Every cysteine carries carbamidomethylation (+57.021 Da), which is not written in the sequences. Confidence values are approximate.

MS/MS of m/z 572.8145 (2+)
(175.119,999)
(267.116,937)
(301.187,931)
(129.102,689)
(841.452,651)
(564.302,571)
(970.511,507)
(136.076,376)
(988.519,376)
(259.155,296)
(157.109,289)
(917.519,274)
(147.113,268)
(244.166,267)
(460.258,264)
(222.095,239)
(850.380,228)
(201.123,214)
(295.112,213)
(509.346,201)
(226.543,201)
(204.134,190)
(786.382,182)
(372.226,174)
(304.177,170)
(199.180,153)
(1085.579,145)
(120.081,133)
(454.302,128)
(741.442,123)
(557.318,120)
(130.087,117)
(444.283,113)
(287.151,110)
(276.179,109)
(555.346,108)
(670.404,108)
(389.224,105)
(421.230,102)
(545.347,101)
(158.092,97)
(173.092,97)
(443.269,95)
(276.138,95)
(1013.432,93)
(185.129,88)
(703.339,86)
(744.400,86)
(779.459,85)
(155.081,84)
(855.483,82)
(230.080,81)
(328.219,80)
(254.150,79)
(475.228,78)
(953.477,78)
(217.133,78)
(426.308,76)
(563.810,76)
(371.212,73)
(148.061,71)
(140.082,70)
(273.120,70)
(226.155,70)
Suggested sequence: RFPGVLANDR, 0.99
Molecular formula: C50H81N17O14
Calculated monoisotopic mass: 1143.6149 Da
Precursor error: -0.4 ppm
Intensity explained: 37%
Organism: Fervidobacterium pennivorans
Measured neutral mass: 1143.614 Da
What each peak is: Imm-F = 120.081; y1-H2O = 157.109; y1-NH3 = 158.092; y1 = 175.119; int PGV = 254.150; y2-NH3 = 273.120; a2 = 276.179; b2-NH3 = 287.151; b2 = 304.177; y8^2 = 421.230; y4 = 475.228; b5 = 557.318; precursor-H2O^2 = 563.810; precursor-NH3^2 = 564.302; b6 = 670.404; b7 = 741.442; y7 = 744.400; y8 = 841.452; b8 = 855.483; b9-NH3 = 953.477; b9 = 970.511; y9 = 988.519
Apparently also in the isolation window: MYM(ox)EMAAPGK, 2+, precursor 572.75. Ions: y1 = 147.113; y2 = 204.134; b2 = 295.112; y3 = 301.187; y4 = 372.226; y7 = 703.339; y8 = 850.380

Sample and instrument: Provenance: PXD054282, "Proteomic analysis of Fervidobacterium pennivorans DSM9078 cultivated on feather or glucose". The sample comes from Fervidobacterium pennivorans DSM 9078. Experimental condition: strain: DSM 9078; genome: CP003260. Protease: trypsin. Acquired on Orbitrap Exploris 480.